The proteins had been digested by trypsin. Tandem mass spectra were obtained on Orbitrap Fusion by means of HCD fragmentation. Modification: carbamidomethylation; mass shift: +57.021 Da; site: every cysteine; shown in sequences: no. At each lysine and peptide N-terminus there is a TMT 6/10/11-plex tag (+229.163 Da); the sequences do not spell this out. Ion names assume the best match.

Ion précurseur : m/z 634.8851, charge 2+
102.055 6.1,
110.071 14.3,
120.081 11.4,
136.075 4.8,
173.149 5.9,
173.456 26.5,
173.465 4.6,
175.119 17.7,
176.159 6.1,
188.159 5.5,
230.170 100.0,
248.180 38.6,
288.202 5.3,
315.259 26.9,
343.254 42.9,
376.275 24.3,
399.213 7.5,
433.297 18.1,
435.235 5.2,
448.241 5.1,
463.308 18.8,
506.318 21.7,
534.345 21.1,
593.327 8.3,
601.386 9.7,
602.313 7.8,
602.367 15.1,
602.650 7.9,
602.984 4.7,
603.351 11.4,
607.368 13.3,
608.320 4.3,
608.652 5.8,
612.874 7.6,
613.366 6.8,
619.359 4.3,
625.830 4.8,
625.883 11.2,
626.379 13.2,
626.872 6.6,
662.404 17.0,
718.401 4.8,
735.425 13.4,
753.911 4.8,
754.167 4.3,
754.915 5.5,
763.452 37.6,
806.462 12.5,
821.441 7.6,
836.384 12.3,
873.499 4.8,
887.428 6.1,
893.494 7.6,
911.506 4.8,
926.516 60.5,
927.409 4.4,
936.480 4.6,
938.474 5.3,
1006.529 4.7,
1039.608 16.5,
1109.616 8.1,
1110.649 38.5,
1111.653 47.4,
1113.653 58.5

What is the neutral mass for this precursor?
Take the m/z, subtract 1.00728, multiply what remains by 2, and you get 1267.756 Da.

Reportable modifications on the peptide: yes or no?
Nope.

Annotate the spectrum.
y1 +K (376.28) | y2 +S (463.31) | y3 +A (534.35) | y4 +Q (662.40) | y5 +T (763.45) | y6 +Y (926.52) | b1 +I (343.25) | b2 +Y (506.32) | b3 +T (607.37) | b4 +Q (735.43) | b5 +A (806.46) | b6 +S (893.49) | b4-NH3 (718.40) | a1 (315.26) | precursor-H2O++ (625.88) | immonium Y (136.08) | tag ion (230.17) | precursor-H2O++ 13C (626.38)

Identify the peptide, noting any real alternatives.
IYTQASK (prob. 0.99)

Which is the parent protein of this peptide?
Spermatogenesis-associated protein 31H1 (SPATA31H1, Q68DN1), residues 1203 to 1209.

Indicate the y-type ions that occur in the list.
y1, y2, y3, y4, y5 and y6.

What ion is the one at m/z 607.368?
The peak at m/z 607.368 is assigned to b3, which represents the first 3 residues (IYT), charge 1+.